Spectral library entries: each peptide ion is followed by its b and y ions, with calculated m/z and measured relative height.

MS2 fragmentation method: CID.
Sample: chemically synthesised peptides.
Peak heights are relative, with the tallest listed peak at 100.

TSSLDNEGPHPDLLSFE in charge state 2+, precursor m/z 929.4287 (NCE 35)
276.119, int 0.5 b3
295.129, int 14.1 y2
382.161, int 13.0 y3
389.203, int 1.3 b4
479.237, int 0.1 y8(2+)
495.245, int 7.9 y4
504.230, int 12.6 b5
519.728, int 0.1 b10(2+)
556.275, int 0.8 y10(2+)
568.254, int 0.2 b11(2+)
608.329, int 5.2 y5
618.273, int 4.1 b6
620.796, int 0.4 y11(2+)
625.768, int 1.2 b12(2+)
682.310, int 2.8 b13(2+)
723.356, int 1.5 y6
735.331, int 4.7 y13(2+)
738.852, int 7.9 b14(2+)
747.316, int 21.7 b7
782.368, int 11.5 b15(2+)
791.873, int 15.9 y14(2+)
804.337, int 3.3 b8
820.409, int 24.6 y7
835.389, int 45.0 y15(2+)
855.902, int 41.3 b16(2+)
878.905, int 3.4 y16(2+)
901.390, int 1.1 b9
957.468, int 4.8 y8
1038.449, int 21.0 b10
1054.520, int 21.1 y9
1111.542, int 100.0 y10
1135.501, int 0.5 b11
1240.584, int 17.6 y11
1250.528, int 12.7 b12
1354.627, int 40.9 y12
1363.612, int 22.8 b13
1469.654, int 31.4 y13
1476.697, int 69.0 b14
1563.729, int 21.9 b15
1582.738, int 3.3 y14
1669.770, int 2.2 y15
1710.797, int 0.3 b16
1756.802, int 0.1 y16

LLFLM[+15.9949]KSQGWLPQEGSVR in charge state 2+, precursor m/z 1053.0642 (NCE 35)
361.219, int 0.6 y3
374.244, int 1.8 b3
418.241, int 7.8 y4
487.328, int 1.4 b4
536.283, int 1.0 y9(2+)
547.283, int 2.3 y5
564.793, int 0.1 y10(2+)
628.823, int 0.1 y11(2+)
634.363, int 2.8 b5
667.370, int 0.4 b11(2+)
672.339, int 0.4 y12(2+)
675.342, int 1.3 y6
736.386, int 2.1 y13(2+)
762.458, int 4.5 b6
772.395, int 100.0 y7
809.904, int 2.4 y14(2+)
844.447, int 0.3 b14(2+)
849.490, int 3.3 b7
866.446, int 5.4 y15(2+)
872.958, int 0.2 b15(2+)
885.479, int 29.2 y8
916.474, int 0.3 b16(2+)
939.980, int 8.3 y16(2+)
966.008, int 0.3 b17(2+)
977.549, int 7.0 b8
996.522, int 2.0 y17(2+)
1034.570, int 14.5 b9
1071.558, int 8.5 y9
1128.580, int 25.0 y10
1220.650, int 10.0 b10
1256.638, int 9.5 y11
1333.734, int 38.4 b11
1343.670, int 33.2 y12
1430.786, int 0.7 b12
1471.765, int 10.2 y13
1558.845, int 1.8 b13
1618.801, int 3.5 y14
1687.888, int 5.8 b14
1731.885, int 0.6 y15
1744.909, int 0.9 b15
1831.941, int 1.0 b16
1878.953, int 0.2 y16
1931.010, int 2.8 b17

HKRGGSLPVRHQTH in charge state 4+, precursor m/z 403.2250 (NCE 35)
129.066, int 0.4 y2(2+)
141.426, int 0.1 b3(3+)
156.077, int 24.0 y1
160.433, int 0.1 b4(3+)
193.095, int 0.3 y3(2+)
208.451, int 0.1 b6(3+)
211.635, int 1.0 b3(2+)
226.786, int 0.2 y5(3+)
240.146, int 1.1 b4(2+)
257.124, int 4.5 y2
261.625, int 1.1 y4(2+)
266.161, int 1.0 b2
268.656, int 1.4 b5(2+)
278.496, int 0.3 b8(3+)
292.160, int 1.5 y7(3+)
311.519, int 1.7 b9(3+)
312.172, int 1.7 b6(2+)
329.854, int 1.0 y8(3+)
339.675, int 1.5 y5(2+)
358.865, int 0.8 y9(3+)
363.553, int 13.1 b10(3+)
368.714, int 22.7 b7(2+)
377.872, int 0.9 y10(3+)
385.183, int 9.4 y3
409.239, int 7.9 b11(3+)
417.241, int 2.1 b8(2+)
437.736, int 9.8 y7(2+)
448.913, int 6.9 y12(3+)
451.925, int 56.5 b12(3+)
466.775, int 3.4 b9(2+)
479.284, int 34.5 b4
485.608, int 100.0 b13(3+)
491.611, int 78.4 y13(3+)
494.278, int 1.1 y8(2+)
522.242, int 2.0 y4
536.305, int 2.6 b5
544.825, int 7.7 b10(2+)
566.305, int 0.5 y10(2+)
594.815, int 2.5 y11(2+)
613.355, int 14.5 b11(2+)
623.337, int 0.5 b6
677.384, int 6.2 b12(2+)
678.343, int 3.2 y5
727.908, int 0.1 b13(2+)
736.421, int 5.1 b7
777.411, int 0.1 y6
874.464, int 0.2 y7
932.542, int 0.5 b9
1088.644, int 0.1 b10

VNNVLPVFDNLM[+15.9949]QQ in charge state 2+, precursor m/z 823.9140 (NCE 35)
275.135, int 0.6 y2
328.162, int 6.2 b3
422.170, int 1.6 y3
427.230, int 6.2 b4
535.254, int 0.7 y4
540.314, int 35.2 b5
637.367, int 0.5 b6
649.297, int 1.8 y5
736.435, int 10.3 b7
764.324, int 11.2 y6
883.504, int 7.6 b8
911.393, int 15.8 y7
998.531, int 2.2 b9
1010.461, int 0.7 y8
1107.514, int 100.0 y9
1112.573, int 0.8 b10
1220.598, int 14.1 y10
1225.658, int 2.1 b11
1319.666, int 0.5 y11
1372.693, int 2.7 b12
1433.709, int 0.2 y12
1500.752, int 1.5 b13

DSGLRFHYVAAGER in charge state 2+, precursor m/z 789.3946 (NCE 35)
260.088, int 0.1 b3
304.162, int 0.3 y2
361.183, int 0.8 y3
373.172, int 0.4 b4
383.198, int 0.1 y7(2+)
407.204, int 0.4 b7(2+)
432.220, int 1.7 y4
451.728, int 0.3 y8(2+)
488.735, int 0.6 b8(2+)
503.257, int 1.8 y5
525.262, int 0.4 y9(2+)
529.273, int 1.9 b5
538.270, int 1.0 b9(2+)
573.788, int 1.1 b10(2+)
602.326, int 1.9 y6
603.312, int 1.2 y10(2+)
609.307, int 0.6 b11(2+)
637.817, int 0.5 b12(2+)
659.854, int 0.7 y11(2+)
676.341, int 0.6 b6
688.365, int 2.1 y12(2+)
702.339, int 1.8 b13(2+)
731.881, int 100.0 y13(2+)
765.389, int 3.8 y7
813.400, int 1.3 b7
902.448, int 3.2 y8
976.464, int 0.9 b8
1049.516, int 5.1 y9
1075.532, int 1.8 b9
1146.569, int 1.4 b10
1205.617, int 0.1 y10
1217.606, int 0.8 b11
1274.628, int 0.5 b12
1318.702, int 0.1 y11
1375.723, int 0.2 y12
1403.670, int 3.6 b13

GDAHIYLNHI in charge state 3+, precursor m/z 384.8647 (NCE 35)
132.102, int 2.9 y1
173.056, int 9.7 b2
191.079, int 0.6 b4(2+)
192.106, int 0.5 y3(2+)
244.093, int 0.8 b3
247.622, int 1.1 b5(2+)
248.648, int 4.8 y4(2+)
269.161, int 2.0 y2
329.153, int 9.8 b6(2+)
330.179, int 3.6 y5(2+)
383.204, int 0.2 y3
385.695, int 0.3 b7(2+)
455.251, int 4.2 y7(2+)
490.769, int 100.0 y8(2+)
494.236, int 2.2 b5
496.288, int 15.7 y4
511.246, int 14.8 b9(2+)
548.283, int 7.8 y9(2+)
657.299, int 2.1 b6
659.351, int 1.9 y5
772.435, int 0.9 y6
884.426, int 0.1 b8

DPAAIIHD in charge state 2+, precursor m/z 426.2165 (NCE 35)
134.045, int 3.8 y1
213.087, int 26.8 b2
249.140, int 0.6 y4(2+)
271.104, int 19.8 y2
284.124, int 52.1 b3
320.177, int 11.0 y6(2+)
355.161, int 83.4 b4
359.698, int 37.4 b7(2+)
368.703, int 30.2 y7(2+)
384.188, int 53.1 y3
468.245, int 26.7 b5
497.272, int 100.0 y4
568.309, int 57.0 y5
581.329, int 10.5 b6
639.346, int 57.6 y6
718.388, int 8.2 b7
736.399, int 0.3 y7

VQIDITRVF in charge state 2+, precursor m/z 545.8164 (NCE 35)
166.086, int 6.1 y1
228.134, int 47.2 b2
265.155, int 13.6 y2
318.197, int 0.4 y5(2+)
341.218, int 14.1 b3
375.711, int 0.7 y6(2+)
413.743, int 21.4 b7(2+)
421.256, int 11.5 y3
432.253, int 2.8 y7(2+)
456.245, int 7.9 b4
463.277, int 38.9 b8(2+)
496.282, int 6.3 y8(2+)
522.303, int 29.8 y4
569.329, int 8.5 b5
635.388, int 13.2 y5
670.377, int 3.9 b6
750.414, int 52.3 y6
826.478, int 23.5 b7
863.499, int 100.0 y7
925.547, int 10.8 b8
991.557, int 0.5 y8

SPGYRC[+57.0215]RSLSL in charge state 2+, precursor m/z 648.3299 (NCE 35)
185.092, int 0.4 b2
219.134, int 7.2 y2
242.114, int 2.4 b3
281.143, int 0.4 b5(2+)
288.179, int 3.6 y5(2+)
332.218, int 2.0 y3
368.195, int 0.8 y6(2+)
405.177, int 2.8 b4
419.250, int 2.3 y4
439.208, int 19.2 b7(2+)
446.245, int 4.2 y7(2+)
482.725, int 15.3 b8(2+)
527.777, int 9.1 y8(2+)
539.267, int 23.9 b9(2+)
556.287, int 24.1 y9(2+)
561.278, int 9.3 b5
575.351, int 10.7 y5
582.783, int 100.0 b10(2+)
604.814, int 21.4 y10(2+)
721.309, int 2.3 b6
735.382, int 16.0 y6
877.410, int 3.5 b7
891.483, int 1.8 y7
964.442, int 5.5 b8
1054.546, int 0.7 y8
1111.568, int 0.4 y9
1164.558, int 1.5 b10

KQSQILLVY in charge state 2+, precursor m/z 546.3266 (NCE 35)
182.081, int 14.6 y1
257.161, int 0.5 b2
281.150, int 18.4 y2
293.171, int 0.1 b5(2+)
344.193, int 1.0 b3
349.713, int 0.6 b6(2+)
394.234, int 4.4 y3
406.255, int 14.0 b7(2+)
455.790, int 100.0 b8(2+)
472.251, int 2.5 b4
507.318, int 5.2 y4
585.336, int 6.5 b5
620.402, int 1.3 y5
698.420, int 10.8 b6
748.460, int 0.5 y6
811.504, int 42.4 b7
835.492, int 2.7 y7
910.572, int 39.4 b8

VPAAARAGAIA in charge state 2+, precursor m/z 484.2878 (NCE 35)
197.128, int 4.1 b2
203.139, int 2.1 y2
268.166, int 3.1 b3
274.176, int 0.3 y3
315.190, int 0.1 y7(2+)
319.193, int 0.2 b7(2+)
331.198, int 0.2 y4
339.203, int 2.5 b4
347.703, int 0.3 b8(2+)
350.709, int 0.1 y8(2+)
383.222, int 7.1 b9(2+)
386.227, int 1.7 y9(2+)
402.235, int 1.3 y5
410.240, int 1.4 b5
434.754, int 100.0 y10(2+)
439.764, int 50.4 b10(2+)
558.336, int 2.8 y6
566.341, int 2.1 b6
629.373, int 8.4 y7
637.378, int 1.0 b7
694.399, int 1.7 b8
700.410, int 10.0 y8
765.437, int 11.8 b9
771.447, int 19.5 y9
868.500, int 2.7 y10
878.521, int 0.7 b10